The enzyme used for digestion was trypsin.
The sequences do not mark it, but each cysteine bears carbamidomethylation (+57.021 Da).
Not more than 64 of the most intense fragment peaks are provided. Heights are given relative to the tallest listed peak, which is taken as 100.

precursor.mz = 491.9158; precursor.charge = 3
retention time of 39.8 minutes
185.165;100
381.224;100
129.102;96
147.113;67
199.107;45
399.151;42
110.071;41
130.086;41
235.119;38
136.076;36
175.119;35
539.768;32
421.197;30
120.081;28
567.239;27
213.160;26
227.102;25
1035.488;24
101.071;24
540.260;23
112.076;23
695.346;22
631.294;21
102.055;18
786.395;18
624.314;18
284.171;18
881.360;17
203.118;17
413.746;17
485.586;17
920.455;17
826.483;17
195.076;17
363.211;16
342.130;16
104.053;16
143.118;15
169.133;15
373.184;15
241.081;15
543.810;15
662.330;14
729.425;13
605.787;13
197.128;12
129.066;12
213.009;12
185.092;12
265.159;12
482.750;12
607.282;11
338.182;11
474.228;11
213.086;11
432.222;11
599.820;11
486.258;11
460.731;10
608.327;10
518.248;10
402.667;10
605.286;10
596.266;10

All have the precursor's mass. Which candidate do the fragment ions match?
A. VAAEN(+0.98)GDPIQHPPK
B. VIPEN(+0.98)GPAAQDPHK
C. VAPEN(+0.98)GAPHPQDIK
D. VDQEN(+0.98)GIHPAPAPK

B fits best. Matched fragment ions of the b and y series: 1 for A, 12 for B, 1 for C and 1 for D.

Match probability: 0.99
Fragment matches: 185.165 [a(2)] | 381.224 [y(3)] | 129.102 [y(1)-H2O] | 147.113 [y(1)] | 399.151 [int PEN(+0.98)G] | 110.071 [Imm-H] | 130.086 [y(1)-NH3] | 421.197 [y(12)+++] | 567.239 [int PEN(+0.98)GPA] | 213.160 [b(2)] | 1035.488 [y(10)] | 101.071 [Imm-Q] | 695.346 [y(6)] | 631.294 [y(12)++] | 102.055 [Imm-E] | 624.314 [y(5)] | 284.171 [y(2)] | 920.455 [y(9)] | 363.211 [y(3)-H2O] | 342.130 [int PEN(+0.98)] | 607.282 [y(5)-NH3] | 432.222 [y(8)++] | 460.731 [y(9)++] | 518.248 [y(10)++]